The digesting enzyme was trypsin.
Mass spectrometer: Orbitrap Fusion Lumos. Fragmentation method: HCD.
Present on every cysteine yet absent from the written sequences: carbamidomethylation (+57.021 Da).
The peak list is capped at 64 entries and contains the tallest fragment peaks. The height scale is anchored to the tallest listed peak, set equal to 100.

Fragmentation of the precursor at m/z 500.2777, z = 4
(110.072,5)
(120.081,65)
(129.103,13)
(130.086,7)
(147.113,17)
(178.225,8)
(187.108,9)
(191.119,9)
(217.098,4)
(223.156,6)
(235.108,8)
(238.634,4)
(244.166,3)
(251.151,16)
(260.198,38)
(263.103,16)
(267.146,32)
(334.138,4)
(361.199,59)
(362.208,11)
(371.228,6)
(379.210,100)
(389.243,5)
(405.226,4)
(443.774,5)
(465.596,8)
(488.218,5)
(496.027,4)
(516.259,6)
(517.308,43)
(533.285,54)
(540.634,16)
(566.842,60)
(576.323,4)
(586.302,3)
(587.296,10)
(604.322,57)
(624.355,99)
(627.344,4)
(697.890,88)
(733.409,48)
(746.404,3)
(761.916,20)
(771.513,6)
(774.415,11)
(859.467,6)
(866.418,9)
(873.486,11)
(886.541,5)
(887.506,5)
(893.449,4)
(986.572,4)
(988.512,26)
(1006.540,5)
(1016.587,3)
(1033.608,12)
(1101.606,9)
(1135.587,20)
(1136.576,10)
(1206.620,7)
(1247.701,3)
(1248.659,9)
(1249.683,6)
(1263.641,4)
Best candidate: HIQPGAFDVFDRLLELK [confident]
Modified residues: none
Elemental formula: C93H144N24O25
Intensity explained: 82%
Bond coverage: 13 of 16
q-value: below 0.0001
Measured neutral mass: 1997.082 Da
Order taken from the database: H1-I2, R12-L14
Peak assignments: 379.210 is b3; 624.355 is y10^2+; 697.890 is y11^2+; 120.081 is F immonium; 566.842 is y9^2+; 361.199 is b3-H2O; 604.322 is b6; 533.285 is b5; 733.409 is y12^2+; 517.308 is y8^2+; 260.198 is y2; 267.146 is b5^2+; 761.916 is y13^2+; 147.113 is y1; 263.103 is int FD; 540.634 is y14^3+; 251.151 is b2; 129.103 is y1-H2O; 1033.608 is y8; 587.296 is b6-NH3; 866.418 is b8; 235.108 is int FD-CO; 465.596 is y11^3+; 130.086 is y1-NH3; 223.156 is a2; 771.513 is y6; 516.259 is b5-NH3; 371.228 is y3-H2O; 443.774 is y7^2+; 389.243 is y3; 886.541 is y7; 488.218 is int PGAFD; 110.072 is H immonium; 334.138 is int AFD; 238.634 is b4^2+; 1247.701 is y10; 1016.587 is y8-NH3